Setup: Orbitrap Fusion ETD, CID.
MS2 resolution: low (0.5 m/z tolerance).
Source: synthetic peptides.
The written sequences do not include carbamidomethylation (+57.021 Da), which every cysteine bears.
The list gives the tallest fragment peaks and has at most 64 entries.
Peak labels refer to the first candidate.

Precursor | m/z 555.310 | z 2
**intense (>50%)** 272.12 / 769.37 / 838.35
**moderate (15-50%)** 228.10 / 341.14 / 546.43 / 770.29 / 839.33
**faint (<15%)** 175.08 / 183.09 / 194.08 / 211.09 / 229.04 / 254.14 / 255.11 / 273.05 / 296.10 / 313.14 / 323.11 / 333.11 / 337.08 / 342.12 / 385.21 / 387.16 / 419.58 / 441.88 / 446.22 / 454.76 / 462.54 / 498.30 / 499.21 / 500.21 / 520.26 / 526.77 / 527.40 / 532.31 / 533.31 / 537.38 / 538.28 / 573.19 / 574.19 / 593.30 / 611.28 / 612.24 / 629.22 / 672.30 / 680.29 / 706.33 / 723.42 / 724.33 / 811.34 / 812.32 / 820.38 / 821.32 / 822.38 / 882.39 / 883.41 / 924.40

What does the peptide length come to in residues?
Peptide length = 9 residues.

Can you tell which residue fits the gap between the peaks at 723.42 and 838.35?
The spacing of 114.93 matches aspartate (D), whose residue mass is 115.03.

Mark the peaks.
- 175.08: y1
- 272.12: y2
- 387.16: y3
- 573.19: y4
- 672.30: y5
- 769.37: y6
- 385.21: y6 2+
- 882.39: y7
- 441.88: y7 2+
- 228.10: b2
- 341.14: b3
- 537.38: b5
- 723.42: b6
- 838.35: b7
- 211.09: b2-NH3
- 706.33: b6-NH3
- 821.32: b7-NH3
- 313.14: a3
- 546.43: precursor-H2O 2+
- 538.28: b5 isotope
- 574.19: y4 isotope
- 724.33: b6 isotope
- 770.29: y6 isotope
- 822.38: b7-NH3 isotope
- 839.33: b7 isotope
- 883.41: y7 isotope

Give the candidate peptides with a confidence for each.
LNLPVWDPR (99%)

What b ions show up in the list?
b2, b3, b5, b6 and b7.